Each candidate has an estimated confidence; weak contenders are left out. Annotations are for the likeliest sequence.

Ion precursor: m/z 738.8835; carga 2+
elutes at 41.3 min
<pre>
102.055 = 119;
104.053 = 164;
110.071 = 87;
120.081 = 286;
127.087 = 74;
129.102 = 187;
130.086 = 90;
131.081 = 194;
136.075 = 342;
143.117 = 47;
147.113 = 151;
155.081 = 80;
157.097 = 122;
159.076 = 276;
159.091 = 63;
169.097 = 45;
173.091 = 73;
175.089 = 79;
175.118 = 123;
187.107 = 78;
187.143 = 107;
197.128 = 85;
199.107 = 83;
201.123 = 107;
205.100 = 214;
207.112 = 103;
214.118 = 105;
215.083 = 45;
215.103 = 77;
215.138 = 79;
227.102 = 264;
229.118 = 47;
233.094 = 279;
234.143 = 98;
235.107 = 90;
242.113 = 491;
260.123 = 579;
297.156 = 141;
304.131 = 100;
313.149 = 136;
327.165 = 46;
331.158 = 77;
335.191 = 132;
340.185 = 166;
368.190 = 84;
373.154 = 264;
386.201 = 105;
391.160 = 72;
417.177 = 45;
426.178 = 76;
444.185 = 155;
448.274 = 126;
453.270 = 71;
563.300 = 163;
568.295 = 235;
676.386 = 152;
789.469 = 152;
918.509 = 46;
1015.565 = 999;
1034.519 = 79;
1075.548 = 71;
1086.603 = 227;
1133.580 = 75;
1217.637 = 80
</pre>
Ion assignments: y1 (147.113) | y2 (234.143) | y3 (335.191) | y4 (448.274) | y5 (563.300) | y6 (676.386) | y7 (789.469) | y8 (918.509) | y9 (1015.565) | y10 (1086.603) | y11 (1217.637) | b2 (159.076) | b3 (260.123) | b4 (391.160) | y1-H2O (129.102) | y1-NH3 (130.086) | b3-H2O (242.113) | b4-H2O (373.154) | b5-H2O (444.185) | a2 (131.081) | internal AT-H2O (155.081) | internal AP (169.097) | internal AT (173.091) | internal LT-CO (187.143) | internal LT-H2O (197.128) | internal PE-CO (199.107) | internal LD-CO (201.123) | internal TM-CO (205.100) | internal TM-H2O (215.083) | internal LT (215.138) | internal PE (227.102) | internal LD (229.118) | internal TM (233.094) | internal ATM (304.131) | internal PEI (340.185) | internal PEIL (453.270) | internal PEILD (568.295) | immonium E (102.055) | immonium M (104.053)
Best candidate: SATMAPEILDLTSK 99%
Formula: C63H109N15O23S
Explained intensity: 73%
Cleavage: one end was not made by the enzyme
Order taken from the database: S1-A2

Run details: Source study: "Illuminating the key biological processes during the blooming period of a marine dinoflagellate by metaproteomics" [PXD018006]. The sample was taken from Prorocentrum donghaiense. Sample conditions: material: cells (field phytoplankton); setting: coastal sea, dinoflagellate bloom area; extract: tryptic peptides, high-pH reversed-phase fraction. Proteins were subjected to digestion with trypsin. Run on Q Exactive HF, fragmented with HCD.